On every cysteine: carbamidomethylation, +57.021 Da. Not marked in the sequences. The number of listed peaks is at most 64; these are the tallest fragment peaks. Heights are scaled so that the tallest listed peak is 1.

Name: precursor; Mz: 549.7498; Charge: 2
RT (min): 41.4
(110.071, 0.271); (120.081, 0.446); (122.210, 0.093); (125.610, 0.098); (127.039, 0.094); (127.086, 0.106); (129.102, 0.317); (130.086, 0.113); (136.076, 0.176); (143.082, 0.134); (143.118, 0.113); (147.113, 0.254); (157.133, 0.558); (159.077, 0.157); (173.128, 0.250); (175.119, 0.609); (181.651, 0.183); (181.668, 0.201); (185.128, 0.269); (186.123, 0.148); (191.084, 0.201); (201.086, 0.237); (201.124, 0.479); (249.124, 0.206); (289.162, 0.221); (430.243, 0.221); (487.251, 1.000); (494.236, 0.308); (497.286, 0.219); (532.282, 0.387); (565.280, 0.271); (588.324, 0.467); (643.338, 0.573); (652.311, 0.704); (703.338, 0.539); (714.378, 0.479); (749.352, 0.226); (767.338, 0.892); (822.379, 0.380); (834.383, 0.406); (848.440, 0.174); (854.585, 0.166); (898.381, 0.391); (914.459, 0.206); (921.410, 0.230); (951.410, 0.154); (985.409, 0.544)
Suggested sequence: LSMDSAAM(ox)TR - confident
PTMs: oxidation on M8 | Molecular formula: C42H75N13O17S2 | Calculated mass: 1097.4845 Da | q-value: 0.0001 | Protein: Polymerase/histidinol phosphatase N-terminal domain-containing protein (Rv3856c, P96221) | Position in protein: 202-211 | Precursor neutral mass: 1097.485 Da
Interpreted peaks:
m/z 173.13: a2
m/z 175.12: y1
m/z 201.12: b2
m/z 430.24: y4-CH4SO
m/z 494.24: y4
m/z 565.28: y5
m/z 652.31: y6
m/z 703.34: y7-CH4SO
m/z 767.34: y7
m/z 834.38: y8-CH4SO
m/z 898.38: y8
m/z 921.41: y9-CH4SO
m/z 985.41: y9
Looks chimeric with: ALAEAGVPNEK/2 at m/z 549.79, with y1 147.11, b2 185.13, y4 487.25, y6 643.34, y7 714.38, y9 914.46

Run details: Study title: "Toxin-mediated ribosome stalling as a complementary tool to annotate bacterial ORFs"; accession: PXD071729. The sample under study is from Mycobacterium tuberculosis H37Rv. Protein digestion was performed with trypsin. Mass spectrometer used: Orbitrap Eclipse.